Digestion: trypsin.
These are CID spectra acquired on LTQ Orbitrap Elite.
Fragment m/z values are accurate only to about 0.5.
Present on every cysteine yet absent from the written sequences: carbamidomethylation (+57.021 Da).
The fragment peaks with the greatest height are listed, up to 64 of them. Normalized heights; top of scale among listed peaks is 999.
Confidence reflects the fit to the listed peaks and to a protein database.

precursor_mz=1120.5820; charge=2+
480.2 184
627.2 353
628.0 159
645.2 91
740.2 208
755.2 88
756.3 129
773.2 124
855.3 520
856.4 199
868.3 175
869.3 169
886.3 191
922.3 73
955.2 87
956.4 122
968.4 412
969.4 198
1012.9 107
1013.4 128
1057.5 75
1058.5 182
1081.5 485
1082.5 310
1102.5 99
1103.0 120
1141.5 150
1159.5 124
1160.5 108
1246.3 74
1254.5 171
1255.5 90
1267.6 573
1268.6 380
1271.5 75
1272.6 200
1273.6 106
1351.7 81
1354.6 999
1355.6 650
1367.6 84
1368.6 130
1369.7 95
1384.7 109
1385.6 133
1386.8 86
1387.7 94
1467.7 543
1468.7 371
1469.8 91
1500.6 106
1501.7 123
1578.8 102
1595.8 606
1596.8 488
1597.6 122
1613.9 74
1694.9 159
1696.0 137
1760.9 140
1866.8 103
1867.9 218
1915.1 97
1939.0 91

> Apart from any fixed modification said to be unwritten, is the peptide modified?
No reportable modification.

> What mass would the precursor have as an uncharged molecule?
With 1.00728 as the proton mass, (m/z − 1.00728) × 2 = 2239.149 Da.

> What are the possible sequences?
* NTSAGDVQLSWLLDLFGLYK (high, 99%)

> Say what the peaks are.
y4 at 480.2, y6 at 740.2, y7 at 855.3, y8 at 968.4, y9 at 1081.5, y10 at 1267.6, y11 at 1354.6, y12 at 1467.7, y13 at 1595.8, y14 at 1694.9, y16 at 1866.8, y18²⁺ at 1012.9, b7 at 645.2, b8 at 773.2, b9 at 886.3, b11 at 1159.5, b12 at 1272.6, b13 at 1385.6, b14 at 1500.6, b15 at 1613.9, b16 at 1760.9, y13-NH3 at 1578.8, b8-H2O at 755.2, b8-NH3 at 756.3, b9-H2O at 868.3, b10-NH3 at 956.4, b12-H2O at 1254.5, b13-H2O at 1367.6, b13-NH3 at 1368.6, y5 or b7-H2O at 627.2, y7+i at 856.4, y8+i at 969.4, y9+i at 1082.5, b11+i at 1160.5, y10+i at 1268.6, b12+i at 1273.6, y11+i at 1355.6, b13-NH3+i at 1369.7, b13+i at 1386.8, y12+i at 1468.7, b14+i at 1501.7, y13+i at 1596.8, y14+i at 1696.0